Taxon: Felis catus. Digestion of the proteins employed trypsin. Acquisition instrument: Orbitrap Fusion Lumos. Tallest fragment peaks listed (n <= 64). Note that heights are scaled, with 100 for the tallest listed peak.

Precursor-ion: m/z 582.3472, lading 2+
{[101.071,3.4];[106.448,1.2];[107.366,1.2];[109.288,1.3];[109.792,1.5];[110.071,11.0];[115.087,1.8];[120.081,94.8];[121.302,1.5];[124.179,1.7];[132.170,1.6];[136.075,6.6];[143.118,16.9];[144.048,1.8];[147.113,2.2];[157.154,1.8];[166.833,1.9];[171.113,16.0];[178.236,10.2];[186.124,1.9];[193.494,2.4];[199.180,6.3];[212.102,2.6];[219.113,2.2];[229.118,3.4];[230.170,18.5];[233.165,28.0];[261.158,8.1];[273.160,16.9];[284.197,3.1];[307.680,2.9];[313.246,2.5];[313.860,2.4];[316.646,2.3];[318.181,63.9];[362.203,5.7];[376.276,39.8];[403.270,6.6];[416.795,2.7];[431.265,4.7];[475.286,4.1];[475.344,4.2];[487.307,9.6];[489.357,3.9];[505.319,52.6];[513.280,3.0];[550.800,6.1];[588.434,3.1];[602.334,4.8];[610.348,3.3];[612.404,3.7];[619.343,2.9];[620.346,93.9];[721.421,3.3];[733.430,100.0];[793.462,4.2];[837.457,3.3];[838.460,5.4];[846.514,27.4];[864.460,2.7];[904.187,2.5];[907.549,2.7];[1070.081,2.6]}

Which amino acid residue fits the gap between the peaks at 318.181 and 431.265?
It works out to 113.084, which fits leucine or isoleucine (L/I) (residue mass 113.084).

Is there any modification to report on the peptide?
Yes, this peptide carries a TMT 6/10/11-plex tag on K8.

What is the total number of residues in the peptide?
Number of residues: 8.

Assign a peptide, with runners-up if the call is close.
{"GLFIIDEK[TMT6plex]": "high, 99%"}

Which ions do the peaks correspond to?
y4 = 733.43, imm(F) = 120.08, y3 = 620.35, b3 = 318.18, y2 = 505.32, y1 = 376.28, internal-LF-CO = 233.17, y5 = 846.51, whole tag = 230.17, a2 = 143.12, b2 = 171.11, y2-H2O = 487.31, internal-LF = 261.16, a4 = 403.27, y3-H2O = 602.33, b4 = 431.27, internal-ID = 229.12

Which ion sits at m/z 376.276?
At m/z 376.276 the ion is y1, which denotes the last residue (K), charge 1+.

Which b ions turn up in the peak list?
b2, b3 and b4.

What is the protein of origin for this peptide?
Peroxiredoxin-1 (PRDX1, A0ABI8A017), residues 144 to 151.